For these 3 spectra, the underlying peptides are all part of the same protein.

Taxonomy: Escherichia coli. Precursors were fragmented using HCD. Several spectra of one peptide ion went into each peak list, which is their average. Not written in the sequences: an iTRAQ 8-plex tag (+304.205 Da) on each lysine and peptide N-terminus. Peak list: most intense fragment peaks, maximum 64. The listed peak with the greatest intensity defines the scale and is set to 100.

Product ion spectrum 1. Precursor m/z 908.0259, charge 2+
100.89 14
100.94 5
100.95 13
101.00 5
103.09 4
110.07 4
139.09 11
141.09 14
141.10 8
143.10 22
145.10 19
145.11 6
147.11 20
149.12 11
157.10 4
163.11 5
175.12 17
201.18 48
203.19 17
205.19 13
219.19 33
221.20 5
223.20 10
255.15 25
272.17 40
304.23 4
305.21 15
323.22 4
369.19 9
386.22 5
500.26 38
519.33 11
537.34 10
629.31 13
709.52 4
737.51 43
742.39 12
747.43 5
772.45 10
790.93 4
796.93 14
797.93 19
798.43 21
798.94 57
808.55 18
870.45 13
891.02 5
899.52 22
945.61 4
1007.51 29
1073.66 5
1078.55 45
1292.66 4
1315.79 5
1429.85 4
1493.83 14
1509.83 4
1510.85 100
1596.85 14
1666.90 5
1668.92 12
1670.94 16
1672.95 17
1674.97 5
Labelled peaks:
110.07: Imm-H
175.12: y1
255.15: y2-NH3
272.17: y2
305.21: intact tag
369.19: y3-NH3
386.22: y3
500.26: y4
629.31: y5
709.52: a1
737.51: b1
742.39: y6
772.45: b8++
808.55: b2
870.45: y7
899.52: p-NH3++
945.61: b3
1007.51: y8
1073.66: b4
1078.55: y9
1315.79: b6
1429.85: b7
Candidate: KAHQIENNPR
Conf.: 0.99

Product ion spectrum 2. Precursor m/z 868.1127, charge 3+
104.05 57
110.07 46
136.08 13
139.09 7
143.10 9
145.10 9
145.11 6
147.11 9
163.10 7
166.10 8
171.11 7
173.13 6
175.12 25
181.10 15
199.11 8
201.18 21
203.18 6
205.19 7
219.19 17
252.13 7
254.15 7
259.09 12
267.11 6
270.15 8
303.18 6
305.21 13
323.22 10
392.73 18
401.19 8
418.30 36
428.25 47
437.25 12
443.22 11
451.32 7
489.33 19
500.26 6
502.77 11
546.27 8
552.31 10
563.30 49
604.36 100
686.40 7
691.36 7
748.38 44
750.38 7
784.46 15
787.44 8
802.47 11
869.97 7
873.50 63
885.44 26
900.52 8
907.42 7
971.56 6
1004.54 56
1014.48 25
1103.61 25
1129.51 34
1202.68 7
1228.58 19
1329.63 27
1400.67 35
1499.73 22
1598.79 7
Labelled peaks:
104.05: Imm-M
110.07: Imm-H
136.08: Imm-Y
171.11: internal VA
175.12: y1
181.10: internal PT-H2O
199.11: internal PT
252.13: internal PTA-H2O
267.11: internal EH
270.15: internal PTA
303.18: y2
305.21: intact tag
401.19: internal PTAM
418.30: b1
443.22: y7++
489.33: b2
500.26: internal PTAMV
546.27: y4-NH3
563.30: y4
604.36: b3
691.36: y5
748.38: y6
750.38: y13++
784.46: b5-H2O
802.47: b5
873.50: b6
885.44: y7
1004.54: b7
1014.48: y8
1103.61: b8
1129.51: y9
1202.68: b9
1228.58: y10
1329.63: y11
1400.67: y12
1499.73: y13
1598.79: y14
Candidate: LADPTAMVVATVDEHGQPYQR
Conf.: 0.99

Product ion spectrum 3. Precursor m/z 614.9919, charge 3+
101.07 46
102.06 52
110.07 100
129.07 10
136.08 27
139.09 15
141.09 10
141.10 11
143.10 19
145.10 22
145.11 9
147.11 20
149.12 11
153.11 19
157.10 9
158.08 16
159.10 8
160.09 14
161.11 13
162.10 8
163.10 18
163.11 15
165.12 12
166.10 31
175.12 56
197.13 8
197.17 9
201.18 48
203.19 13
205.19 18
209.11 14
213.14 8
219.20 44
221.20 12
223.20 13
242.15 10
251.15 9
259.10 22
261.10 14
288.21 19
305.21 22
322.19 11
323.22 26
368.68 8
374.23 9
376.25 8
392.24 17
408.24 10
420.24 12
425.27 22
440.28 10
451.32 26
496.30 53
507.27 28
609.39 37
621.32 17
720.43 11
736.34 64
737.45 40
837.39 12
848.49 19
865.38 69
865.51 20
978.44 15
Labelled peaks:
101.07: Imm-Q
102.06: Imm-E
110.07: Imm-H
175.12: y1
209.11: internal AH
213.14: y3++
242.15: internal LQ
251.15: internal HL
288.21: y2
305.21: intact tag
322.19: internal IAH
392.24: b1
408.24: y3-NH3
425.27: y3
496.30: y4
507.27: b2
609.39: y5
621.32: b3
720.43: y6-NH3
736.34: b4
737.45: y6
837.39: a5
848.49: y7-NH3
865.38: b5
865.51: y7
Candidate: SDNDELQQIAHLR
Conf.: 0.99

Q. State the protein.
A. Pyridoxine/pyridoxamine 5'-phosphate oxidase (pdxH, P0AFI7).

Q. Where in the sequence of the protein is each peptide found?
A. SDNDELQQIAHLR (2-14), LADPTAMVVATVDEHGQPYQR (47-67), KAHQIENNPR (89-98).

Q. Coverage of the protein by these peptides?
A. 44 of 218 amino acid residues (20%).